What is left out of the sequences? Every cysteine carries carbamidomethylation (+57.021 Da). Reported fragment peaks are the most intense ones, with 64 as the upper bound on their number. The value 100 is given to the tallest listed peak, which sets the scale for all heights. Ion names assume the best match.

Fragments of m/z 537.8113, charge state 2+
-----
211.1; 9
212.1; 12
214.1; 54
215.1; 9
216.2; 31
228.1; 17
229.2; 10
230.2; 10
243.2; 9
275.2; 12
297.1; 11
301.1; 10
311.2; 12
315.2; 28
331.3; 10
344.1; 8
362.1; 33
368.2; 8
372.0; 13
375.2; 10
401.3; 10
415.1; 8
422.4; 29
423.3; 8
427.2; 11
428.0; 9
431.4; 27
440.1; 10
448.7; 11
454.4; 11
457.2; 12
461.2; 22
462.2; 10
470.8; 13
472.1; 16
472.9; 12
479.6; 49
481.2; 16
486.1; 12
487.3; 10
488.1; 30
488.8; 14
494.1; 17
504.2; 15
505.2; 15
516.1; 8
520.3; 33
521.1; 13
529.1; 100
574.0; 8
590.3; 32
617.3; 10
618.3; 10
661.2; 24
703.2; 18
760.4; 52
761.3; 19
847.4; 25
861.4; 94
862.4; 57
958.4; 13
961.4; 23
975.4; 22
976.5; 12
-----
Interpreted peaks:
b2 214.1
y2 275.2
b3-H2O 297.1
b3 315.2
a4 344.1
y3 362.1
b4 372.0
y8++ 431.4
y4 461.2
y9++ 488.1
p-H2O++ 529.1
y5 590.3
y6 703.2
y7 760.4
y7 isotope 761.3
y8 861.4
y8 isotope 862.4
y9 975.4
y9 isotope 976.5
Proposed sequence: VNTGIEVSKK (prob. 99%)
PTMs: none; Calculated monoisotopic mass: 1073.6081 Da; Error: -0.0 ppm; Share of listed intensity explained: 50%; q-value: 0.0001; Order not fixed by the main ion series: none

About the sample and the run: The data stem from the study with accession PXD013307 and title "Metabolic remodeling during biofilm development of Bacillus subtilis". Sampled organism(s): Bacillus subtilis subsp. subtilis NCIB 3610 = ATCC 6051 = DSM 10. The sample: strain: NCIB 3610; material: pellicle biofilm cells; time: 32 h. The digest was prepared with trypsin. The experiment used HCD for fragmentation. Low-resolution MS/MS; allow 0.5 m/z on fragment masses.